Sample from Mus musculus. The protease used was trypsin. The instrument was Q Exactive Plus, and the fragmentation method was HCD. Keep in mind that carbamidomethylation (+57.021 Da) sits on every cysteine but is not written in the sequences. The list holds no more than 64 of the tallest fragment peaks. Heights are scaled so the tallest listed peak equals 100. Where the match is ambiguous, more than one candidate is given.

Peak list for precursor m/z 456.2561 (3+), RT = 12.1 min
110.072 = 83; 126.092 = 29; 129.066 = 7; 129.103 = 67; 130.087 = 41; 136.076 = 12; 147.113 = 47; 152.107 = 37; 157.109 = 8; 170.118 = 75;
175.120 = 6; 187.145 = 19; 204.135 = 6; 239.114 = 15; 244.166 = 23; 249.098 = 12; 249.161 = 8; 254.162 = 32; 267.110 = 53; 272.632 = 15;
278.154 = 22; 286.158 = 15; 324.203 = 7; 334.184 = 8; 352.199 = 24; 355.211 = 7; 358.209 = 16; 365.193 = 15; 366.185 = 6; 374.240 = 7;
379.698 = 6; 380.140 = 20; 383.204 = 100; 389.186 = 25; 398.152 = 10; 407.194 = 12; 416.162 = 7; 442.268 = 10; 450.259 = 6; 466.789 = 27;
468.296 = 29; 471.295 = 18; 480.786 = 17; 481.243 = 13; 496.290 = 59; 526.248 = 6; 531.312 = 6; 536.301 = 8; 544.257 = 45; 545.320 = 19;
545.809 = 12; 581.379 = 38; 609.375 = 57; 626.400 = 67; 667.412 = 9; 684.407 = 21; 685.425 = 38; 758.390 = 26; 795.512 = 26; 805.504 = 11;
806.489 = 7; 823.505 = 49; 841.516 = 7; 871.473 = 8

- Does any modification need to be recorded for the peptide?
  Yes. The peptide carries the following: hydroxyisobutyrylation on K6.

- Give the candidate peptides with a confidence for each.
  RPEILK[hydroxyisobutyryl]HEMK
Confidence in the match: good

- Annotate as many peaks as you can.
  147.113: y1, 278.154: y2, 407.194: y3, 544.257: y4, 272.632: y4 2+, 758.390: y5, 379.698: y5 2+, 871.473: y6, 254.162: b2, 383.204: b3, 496.290: b4, 609.375: b5, 823.505: b6, 480.786: b7 2+, 129.103: y1-H2O, 130.087: y1-NH3, 389.186: y3-H2O, 526.248: y4-H2O, 365.193: b3-H2O, 536.301: b8-H2O 2+, 355.211: a3, 468.296: a4, 581.379: a5, 795.512: a6, 239.114: internal-HE-CO, 249.098: internal-HE-H2O, 267.110: internal-HE, 324.203: internal-K[hydroxyisobutyryl]H-CO, 352.199: internal-K[hydroxyisobutyryl]H, 380.140: internal-HEM-H2O, 398.152: internal-HEM, 481.243: internal-K[hydroxyisobutyryl]HE, 110.072: immonium H

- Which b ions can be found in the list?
  b2, b3, b4, b5, b6 and b7.

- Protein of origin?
  AP-1 complex subunit beta-1 (Ap1b1, O35643), residues 313 to 322.

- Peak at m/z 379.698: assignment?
  mz=379.698; ion=y5 2+; description=the last 5 residues (KHEMK), charge 2+